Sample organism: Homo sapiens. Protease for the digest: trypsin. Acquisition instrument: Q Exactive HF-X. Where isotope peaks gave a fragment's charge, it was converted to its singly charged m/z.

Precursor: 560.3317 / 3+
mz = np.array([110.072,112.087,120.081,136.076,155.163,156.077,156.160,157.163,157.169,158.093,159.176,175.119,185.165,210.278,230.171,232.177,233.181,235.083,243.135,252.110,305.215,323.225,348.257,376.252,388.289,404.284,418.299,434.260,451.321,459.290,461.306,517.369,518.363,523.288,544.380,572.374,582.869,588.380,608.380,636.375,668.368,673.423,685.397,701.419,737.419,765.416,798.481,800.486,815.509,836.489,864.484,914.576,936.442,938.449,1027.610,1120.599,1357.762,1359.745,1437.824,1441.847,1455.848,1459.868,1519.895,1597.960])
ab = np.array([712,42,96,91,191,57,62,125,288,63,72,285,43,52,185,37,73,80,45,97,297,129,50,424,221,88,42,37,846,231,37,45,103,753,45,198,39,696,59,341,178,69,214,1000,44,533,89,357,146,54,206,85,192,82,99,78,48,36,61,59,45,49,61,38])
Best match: (tmtpro)-AM(ox)IEVINHK(tmtpro)
ID confidence: 0.99
Modified residues: a TMTpro tag on the N-terminus, oxidation on M2 and a TMTpro tag on K9; Intensity explained: 68%; From protein: Tripeptidyl-peptidase 2 (TPP2, P29144); Species: Homo sapiens; Observed mass: 1677.973 Da; Order taken from the database: I6-N7
Explained peaks:
451.321	y1
588.380	y2
815.509	y4
914.576	y5
376.252	b1
523.288	b2
636.375	b3
765.416	b4
864.484	b5
685.397	y3-NH3
798.481	y4-NH3
459.290	b2-CH4SO
572.374	b3-CH4SO
701.419	b4-CH4SO
800.486	b5-CH4SO
1027.610	b7-CH4SO
348.257	a1
608.380	a3
737.419	a4
836.489	a5
243.135	int. IE
252.110	int. NH
110.072	H immonium
305.215	cleaved tag